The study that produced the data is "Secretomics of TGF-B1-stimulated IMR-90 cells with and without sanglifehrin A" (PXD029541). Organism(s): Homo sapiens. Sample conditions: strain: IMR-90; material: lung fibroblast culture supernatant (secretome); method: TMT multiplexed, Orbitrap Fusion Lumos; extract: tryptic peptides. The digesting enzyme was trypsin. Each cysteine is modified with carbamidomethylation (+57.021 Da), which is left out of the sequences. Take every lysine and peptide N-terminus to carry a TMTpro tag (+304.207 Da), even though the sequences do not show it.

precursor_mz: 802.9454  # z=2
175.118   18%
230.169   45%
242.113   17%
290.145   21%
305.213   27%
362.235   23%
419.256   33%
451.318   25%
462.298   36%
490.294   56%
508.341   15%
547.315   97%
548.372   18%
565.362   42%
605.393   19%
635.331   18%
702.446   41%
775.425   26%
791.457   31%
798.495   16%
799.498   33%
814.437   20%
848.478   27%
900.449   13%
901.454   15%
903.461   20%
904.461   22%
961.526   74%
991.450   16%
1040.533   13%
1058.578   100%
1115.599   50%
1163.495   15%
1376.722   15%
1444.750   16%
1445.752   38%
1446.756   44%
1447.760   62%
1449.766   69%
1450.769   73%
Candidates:
1) GGAGPP(+15.99)GPEGGK: 90%
Theoretical neutral mass: 1603.8815 Da
Error: -3.3 ppm
Intensity explained: 49%
Bond coverage: 10 of 11
Precursor neutral mass: 1603.876 Da
Labelled peaks:
305.213	cleaved tag
362.235	b1
419.256	b2
451.318	y1
462.298	a3
490.294	b3
508.341	y2
547.315	b4
565.362	y3
791.457	y5
814.437	b7
848.478	y6
961.526	y7
1040.533	b9
1058.578	y8
1115.599	y9